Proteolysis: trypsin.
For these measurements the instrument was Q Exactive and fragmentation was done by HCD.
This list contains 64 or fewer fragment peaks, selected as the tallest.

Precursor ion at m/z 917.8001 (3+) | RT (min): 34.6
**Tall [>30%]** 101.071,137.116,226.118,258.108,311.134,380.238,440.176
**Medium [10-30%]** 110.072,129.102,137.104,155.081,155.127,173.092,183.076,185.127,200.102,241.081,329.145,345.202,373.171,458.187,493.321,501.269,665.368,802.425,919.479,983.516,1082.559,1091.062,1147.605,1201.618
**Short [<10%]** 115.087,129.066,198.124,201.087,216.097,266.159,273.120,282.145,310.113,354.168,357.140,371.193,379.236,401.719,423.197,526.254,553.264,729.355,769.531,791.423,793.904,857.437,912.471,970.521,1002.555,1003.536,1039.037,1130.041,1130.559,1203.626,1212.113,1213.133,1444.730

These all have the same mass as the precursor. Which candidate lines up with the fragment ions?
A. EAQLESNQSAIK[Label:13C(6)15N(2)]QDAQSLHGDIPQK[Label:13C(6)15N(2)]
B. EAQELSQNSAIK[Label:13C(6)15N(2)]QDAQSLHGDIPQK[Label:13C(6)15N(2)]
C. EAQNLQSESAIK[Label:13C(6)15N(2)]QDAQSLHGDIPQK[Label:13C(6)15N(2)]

The answer is B, EAQELSQNSAIK[Label:13C(6)15N(2)]QDAQSLHGDIPQK[Label:13C(6)15N(2)]. The counts of b and y ions that match are 14 for A, 16 for B and 13 for C.

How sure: confident
Peak annotations: y1 = 155.13, y3 = 380.24, y4 = 493.32, y6 = 665.37, y7 = 802.43, y7^2+ = 401.72, y9 = 1002.56, y13 = 1444.73, y18^2+ = 983.52, y20^2+ = 1091.06, y21^2+ = 1147.61, y22^2+ = 1212.11, b2 = 201.09, b3 = 329.15, b4 = 458.19, b21^2+ = 1130.04, y1-H2O = 137.12, y2-NH3 = 266.16, y19-NH3^2+ = 1039.04, y20-NH3^2+ = 1082.56, y22-NH3^2+ = 1203.63, b2-H2O = 183.08, b3-H2O = 311.13, b4-H2O = 440.18, b5-H2O = 553.26, a2 = 173.09, AI internal = 185.13, PQ-CO internal = 198.12, AQ internal = 200.10, SQ internal = 216.10, PQ internal = 226.12, QE internal = 258.11, NSA internal = 273.12, HGD internal = 310.11, QEL internal = 371.19, LHGD internal = 423.20, Imm-Q = 101.07, Imm-H = 110.07